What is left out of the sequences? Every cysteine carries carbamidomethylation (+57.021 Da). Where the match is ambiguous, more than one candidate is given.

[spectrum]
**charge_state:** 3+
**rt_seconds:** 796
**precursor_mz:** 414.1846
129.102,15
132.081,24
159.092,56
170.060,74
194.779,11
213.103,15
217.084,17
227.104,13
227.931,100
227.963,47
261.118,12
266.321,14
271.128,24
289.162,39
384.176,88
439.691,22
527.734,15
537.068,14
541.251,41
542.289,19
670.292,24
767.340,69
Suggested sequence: WASEPEHDNR - 0.99
Modified residues: none
Molecular formula: C52H73N17O19
Calculated mass: 1239.5269 Da
Error: +4.1 ppm
Neutral mass: 1239.532 Da
Peaks accounted for: 289.16 (y2); 541.25 (y4); 271.13 (y4^2); 670.29 (y5); 767.34 (y6); 384.18 (y6^2); 527.73 (y9^2); 439.69 (y7-18^2); 217.08 (int. SE); 227.10 (int. EP); 159.09 (imm. W)

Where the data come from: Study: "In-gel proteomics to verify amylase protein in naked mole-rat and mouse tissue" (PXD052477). Species in the dataset: Mus musculus and Heterocephalus glaber. Experimental condition: extract: in-gel tryptic digest. The digestion used trypsin. Fragmentation by HCD; spectra measured on Orbitrap Exploris 480.